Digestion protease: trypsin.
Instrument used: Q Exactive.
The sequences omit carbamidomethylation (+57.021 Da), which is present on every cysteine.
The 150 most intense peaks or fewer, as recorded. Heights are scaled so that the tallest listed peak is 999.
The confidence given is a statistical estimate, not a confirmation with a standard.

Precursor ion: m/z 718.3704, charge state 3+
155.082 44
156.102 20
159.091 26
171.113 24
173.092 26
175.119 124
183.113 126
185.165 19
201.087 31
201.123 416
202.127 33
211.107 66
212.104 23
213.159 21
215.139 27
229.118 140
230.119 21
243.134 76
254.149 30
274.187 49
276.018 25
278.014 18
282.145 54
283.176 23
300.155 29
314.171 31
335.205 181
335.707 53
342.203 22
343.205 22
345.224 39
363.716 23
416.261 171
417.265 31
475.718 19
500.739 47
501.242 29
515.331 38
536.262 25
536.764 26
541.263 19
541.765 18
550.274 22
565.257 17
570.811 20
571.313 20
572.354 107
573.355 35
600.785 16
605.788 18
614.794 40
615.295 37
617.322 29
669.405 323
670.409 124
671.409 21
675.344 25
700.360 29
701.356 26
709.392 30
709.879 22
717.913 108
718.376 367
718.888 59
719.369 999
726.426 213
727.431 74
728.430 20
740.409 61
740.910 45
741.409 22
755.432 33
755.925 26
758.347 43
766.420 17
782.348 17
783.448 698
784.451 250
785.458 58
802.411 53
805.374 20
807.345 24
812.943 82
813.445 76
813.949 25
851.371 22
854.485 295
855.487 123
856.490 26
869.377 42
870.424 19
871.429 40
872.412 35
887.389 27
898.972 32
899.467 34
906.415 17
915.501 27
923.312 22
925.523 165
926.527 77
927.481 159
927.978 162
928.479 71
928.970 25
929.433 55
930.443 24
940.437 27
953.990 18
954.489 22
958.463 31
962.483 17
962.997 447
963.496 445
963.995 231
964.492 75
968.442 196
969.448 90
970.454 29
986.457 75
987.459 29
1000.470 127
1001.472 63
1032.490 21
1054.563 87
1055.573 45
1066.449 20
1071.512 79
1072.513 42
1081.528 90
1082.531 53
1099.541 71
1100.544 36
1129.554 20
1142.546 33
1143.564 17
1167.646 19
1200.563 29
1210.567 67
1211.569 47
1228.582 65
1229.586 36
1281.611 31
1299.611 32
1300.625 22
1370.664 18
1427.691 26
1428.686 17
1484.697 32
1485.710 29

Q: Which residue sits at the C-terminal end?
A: It is arginine (R).

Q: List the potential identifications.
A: EVAGGDDRSVLEAAGGPGVAAVR (0.99)

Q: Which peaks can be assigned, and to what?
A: 783.45: y9, 963.00: y21^2, 963.50: y21^2+i, 201.12: a2, 669.41: y7, 854.49: y10, 784.45: y9+i, 964.00: y21^2+2i, 726.43: y8, 968.44: b10-H2O, 335.21: y7^2, 416.26: y4, 925.52: y11, 927.98: y20^2+i, 927.48: y20^2, 229.12: b2, 670.41: y7+i, 175.12: y1, 855.49: y10+i, 572.35: y6, 969.45: b10-H2O+i, 1081.53: b11-H2O, 1054.56: y12, 812.94: y17^2, 926.53: y11+i, 243.13: int. LE, 813.45: y17^2+i, 964.49: y21^2+3i, 986.46: b10, 727.43: y8+i, 928.48: y20^2+2i, 1099.54: b11, 1210.57: b12-H2O, 211.11: b2-H2O, 1228.58: b12, 785.46: y9+2i, 282.15: b3-H2O, 1082.53: b11-H2O+i, 335.71: y7^2+i, 274.19: y2, 1211.57: b12-H2O+i, 1055.57: y12+i, 155.08: int. GP, 869.38: b9-H2O, 614.79: b12^2, 345.22: y3, 515.33: y5, 615.30: b12^2+i, 1100.54: b11+i, 1229.59: b12+i, 573.36: y6+i, 899.47: y19^2+i, 755.43: y16^2, 202.13: a2+i, 898.97: y19^2, 1299.61: b13, 1484.70: b16, 958.46: a10, 201.09: int. EA, 1281.61: b13-H2O, 417.27: y4+i, 314.17: int. LEA, 254.15: int. PGV, 709.39: y8-NH3, 1485.71: b16+i, 987.46: b10+i, 970.45: b10-H2O+2i, 300.16: b3, 215.14: int. LE-CO, 887.39: b9, 1427.69: b15, 856.49: y10+2i, 173.09: int. EA-CO, 813.95: y17^2+2i, 171.11: int. VA, 363.72: y8^2, 212.10: int. GGP, 1300.63: b13+i, 954.49: y21-H2O^2+i, 342.20: int. VLE, 550.27: b11^2, 213.16: int. VL, 671.41: y7+2i, 230.12: b2+i, 728.43: y8+2i, 185.17: int. VL-CO, 1167.65: y13, 541.26: b11-H2O^2, 541.77: b11-H2O^2+i, 605.79: b12-H2O^2, 953.99: y21-H2O^2, 1370.66: b14, 766.42: y9-NH3, 1428.69: b15+i, 782.35: b8-H2O

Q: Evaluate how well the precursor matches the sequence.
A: Theoretical m/z = 718.3697, thus error = +1.0 ppm.

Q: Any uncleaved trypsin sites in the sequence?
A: No cut occurred after R8, so the count is 1.